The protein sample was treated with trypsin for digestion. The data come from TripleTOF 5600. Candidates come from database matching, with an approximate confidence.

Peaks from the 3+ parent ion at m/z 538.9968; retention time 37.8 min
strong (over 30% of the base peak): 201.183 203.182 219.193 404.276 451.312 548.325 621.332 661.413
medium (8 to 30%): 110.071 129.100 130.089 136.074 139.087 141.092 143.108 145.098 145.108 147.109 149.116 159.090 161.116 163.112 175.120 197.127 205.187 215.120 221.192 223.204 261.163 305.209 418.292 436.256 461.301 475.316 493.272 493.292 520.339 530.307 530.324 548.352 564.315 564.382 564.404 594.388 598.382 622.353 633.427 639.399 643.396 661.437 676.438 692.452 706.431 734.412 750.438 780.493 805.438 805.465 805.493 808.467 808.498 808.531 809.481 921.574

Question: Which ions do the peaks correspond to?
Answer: 451.31 (y1), 598.38 (y2), 436.26 (b1), 493.27 (b2), 564.32 (b3), 621.33 (b4), 734.41 (b5), 805.47 (b6)

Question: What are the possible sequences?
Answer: [iTRAQ8plex]-MGAGIAVLFK[iTRAQ8plex] (confidence 0.99)